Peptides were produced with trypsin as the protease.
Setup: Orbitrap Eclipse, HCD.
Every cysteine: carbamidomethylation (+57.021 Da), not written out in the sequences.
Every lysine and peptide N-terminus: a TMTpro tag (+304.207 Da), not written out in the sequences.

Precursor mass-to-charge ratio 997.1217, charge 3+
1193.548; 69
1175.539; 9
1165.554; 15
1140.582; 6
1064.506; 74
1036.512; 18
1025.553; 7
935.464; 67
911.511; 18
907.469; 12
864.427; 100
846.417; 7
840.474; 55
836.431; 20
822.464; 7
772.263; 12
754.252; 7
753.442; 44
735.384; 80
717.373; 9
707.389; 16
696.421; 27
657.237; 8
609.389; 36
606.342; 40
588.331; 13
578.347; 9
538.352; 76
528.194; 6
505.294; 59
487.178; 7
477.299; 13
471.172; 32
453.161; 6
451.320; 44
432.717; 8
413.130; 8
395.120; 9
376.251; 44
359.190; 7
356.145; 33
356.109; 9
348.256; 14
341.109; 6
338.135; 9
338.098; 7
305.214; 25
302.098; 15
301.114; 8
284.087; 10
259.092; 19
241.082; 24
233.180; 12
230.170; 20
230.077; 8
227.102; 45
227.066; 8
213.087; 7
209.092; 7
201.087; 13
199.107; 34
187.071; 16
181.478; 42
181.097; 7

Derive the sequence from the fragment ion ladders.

The precursor at m/z 997.1217, charge 3+, has a neutral mass of 2988.343 Da.

y series (read from the C-terminus; start 19.018, water plus a proton):
y1 451.320: +432.302 = K(+304.21)
y2 538.352: +87.032 = S
y3 609.389: +71.037 = A
y4 696.421: +87.032 = S
y5 753.442: +57.021 = G
y6 840.474: +87.032 = S
y7 911.511: +71.037 = A
y8 1025.553: +114.042 = N
y9 1140.582: +115.029 = D
MH+ minus the last y ion: 1848.77 = residues not identified by this step

b series | from N-terminus | start H+ (1.007):
b1 376.251: +375.244 = A with the terminal +304.21
b2 505.294: +129.043 = E
b3 606.342: +101.048 = T
b4 735.384: +129.042 = E
b5 864.427: +129.043 = E
b6 935.464: +71.037 = A
b7 1064.506: +129.042 = E
b8 1193.548: +129.042 = E

The complement of y 1140.582 lies 656.23 from b 1193.548: residues not identified by this step

So far the sequence reads AETEEAEE(656.23 Da)DNASGSASK, with masses in place of the unread parts.

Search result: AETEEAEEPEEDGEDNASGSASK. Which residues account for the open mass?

The gap of 656.23 is PEEDGE, calculated 656.229.
The peptide's calculated mass is 2988.345 Da.

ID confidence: 99%
Identified fragments: 451.320 y1, 538.352 y2, 609.389 y3, 696.421 y4, 753.442 y5, 840.474 y6, 911.511 y7, 1025.553 y8, 1140.582 y9, 376.251 b1, 505.294 b2, 606.342 b3, 735.384 b4, 864.427 b5, 935.464 b6, 1064.506 b7, 1193.548 b8, 822.464 y6-H2O, 588.331 b3-H2O, 717.373 b4-H2O, 846.417 b5-H2O, 1175.539 b8-H2O, 348.256 a1, 477.299 a2, 578.347 a3, 707.389 a4, 836.431 a5, 907.469 a6, 1036.512 a7, 1165.554 a8, 187.071 internal-GE, 199.107 internal-EP-CO, 201.087 internal-EA, 209.092 internal-EP-H2O, 227.102 internal-EP, 230.077 internal-DN, 241.082 internal-EE-H2O, 259.092 internal-EE, 284.087 internal-EDG-H2O, 301.114 internal-DNA, 302.098 internal-EDG, 338.135 internal-EEP-H2O, 356.145 internal-EEP, 471.172 internal-PEED, 528.194 internal-PEEDG, 657.237 internal-PEEDGE, 305.214 cleaved tag